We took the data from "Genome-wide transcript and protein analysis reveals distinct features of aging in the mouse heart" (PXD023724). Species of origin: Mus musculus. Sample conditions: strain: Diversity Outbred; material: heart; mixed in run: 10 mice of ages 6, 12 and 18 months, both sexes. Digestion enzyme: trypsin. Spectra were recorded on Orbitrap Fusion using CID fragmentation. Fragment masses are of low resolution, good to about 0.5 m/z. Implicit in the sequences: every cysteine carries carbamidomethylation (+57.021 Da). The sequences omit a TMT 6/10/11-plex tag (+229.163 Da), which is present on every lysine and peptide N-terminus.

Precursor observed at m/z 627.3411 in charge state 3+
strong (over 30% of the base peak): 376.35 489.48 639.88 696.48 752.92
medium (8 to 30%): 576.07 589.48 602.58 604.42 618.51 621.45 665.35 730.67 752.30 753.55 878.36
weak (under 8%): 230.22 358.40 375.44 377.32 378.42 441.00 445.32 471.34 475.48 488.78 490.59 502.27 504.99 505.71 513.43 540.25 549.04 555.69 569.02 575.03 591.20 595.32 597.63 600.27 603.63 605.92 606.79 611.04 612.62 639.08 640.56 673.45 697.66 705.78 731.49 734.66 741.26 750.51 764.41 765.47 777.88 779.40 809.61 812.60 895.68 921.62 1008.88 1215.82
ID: NYGADEEAAGALLK
Estimated probability: 99%
Monoisotopic mass: 1879.0093 Da | Intensity explained: 72% | Protein: Spectrin alpha chain, erythrocytic 1 (Spta1, P08032) | Location: 924-937 | Observed mass: 1879.001 Da | Stretches of unproven order: N1-D5
Peak identities:
m/z 376.35: y1
m/z 489.48: y2
m/z 602.58: y3
m/z 673.45: y4
m/z 730.67: y5
m/z 750.51: b5
m/z 504.99: b7++
m/z 576.07: b9++
m/z 604.42: b10++
m/z 639.88: b11++
m/z 696.48: b12++
m/z 752.92: b13++
m/z 358.40: y1-H2O
m/z 618.51: b4-NH3
m/z 621.45: precursor-H2O+++
m/z 377.32: y1 13C
m/z 490.59: y2 13C
m/z 603.63: y3 13C
m/z 731.49: y5 13C